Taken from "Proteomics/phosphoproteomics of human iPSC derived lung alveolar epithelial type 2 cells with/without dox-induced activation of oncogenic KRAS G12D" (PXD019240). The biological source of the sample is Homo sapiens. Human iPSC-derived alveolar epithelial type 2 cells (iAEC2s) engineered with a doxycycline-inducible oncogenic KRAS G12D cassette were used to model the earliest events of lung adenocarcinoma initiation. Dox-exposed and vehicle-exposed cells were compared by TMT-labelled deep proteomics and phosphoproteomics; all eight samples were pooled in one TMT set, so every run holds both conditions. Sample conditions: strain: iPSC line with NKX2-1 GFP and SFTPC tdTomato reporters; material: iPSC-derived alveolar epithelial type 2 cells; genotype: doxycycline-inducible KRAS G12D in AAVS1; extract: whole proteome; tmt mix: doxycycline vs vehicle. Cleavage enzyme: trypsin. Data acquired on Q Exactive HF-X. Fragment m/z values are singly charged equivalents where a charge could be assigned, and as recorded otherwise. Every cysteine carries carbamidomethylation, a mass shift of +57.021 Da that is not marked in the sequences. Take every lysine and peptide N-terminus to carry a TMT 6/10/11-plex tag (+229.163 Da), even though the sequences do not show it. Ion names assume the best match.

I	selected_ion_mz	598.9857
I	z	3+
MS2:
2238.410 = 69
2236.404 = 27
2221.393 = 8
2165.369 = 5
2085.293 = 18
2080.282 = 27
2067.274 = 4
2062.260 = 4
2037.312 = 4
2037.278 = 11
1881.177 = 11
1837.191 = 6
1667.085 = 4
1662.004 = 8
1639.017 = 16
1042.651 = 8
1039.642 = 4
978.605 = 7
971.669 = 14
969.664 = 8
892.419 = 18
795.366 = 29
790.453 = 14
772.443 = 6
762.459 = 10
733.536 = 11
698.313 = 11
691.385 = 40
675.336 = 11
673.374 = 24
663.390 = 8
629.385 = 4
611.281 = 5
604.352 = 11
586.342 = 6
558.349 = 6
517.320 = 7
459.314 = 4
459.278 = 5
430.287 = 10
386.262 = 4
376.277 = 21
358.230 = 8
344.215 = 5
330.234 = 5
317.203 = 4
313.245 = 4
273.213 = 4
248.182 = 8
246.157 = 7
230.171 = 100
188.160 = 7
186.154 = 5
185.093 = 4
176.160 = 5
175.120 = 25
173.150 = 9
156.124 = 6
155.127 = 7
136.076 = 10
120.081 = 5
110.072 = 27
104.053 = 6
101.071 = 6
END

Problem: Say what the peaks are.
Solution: y1 +R = 175.12; y5 = 611.28; y6 +S = 698.31; y7 +P = 795.37; y8 +P = 892.42; b1 +S = 317.20; b2 +L = 430.29; b3 +S = 517.32; b4 +S = 604.35; b5 +S = 691.39; b6 +V = 790.45; b4-H2O = 586.34; b5-H2O = 673.37; b6-H2O = 772.44; a5 = 663.39; a6 = 762.46; imm. Y = 136.08; cleaved tag = 230.17

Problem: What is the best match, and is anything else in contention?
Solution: {"SLSSSVLPPSYASDR": "99%"}

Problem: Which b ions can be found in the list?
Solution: b1, b2, b3, b4, b5 and b6.

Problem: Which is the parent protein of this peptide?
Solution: RNA demethylase ALKBH5 (ALKBH5, Q6P6C2), residues 296 to 310.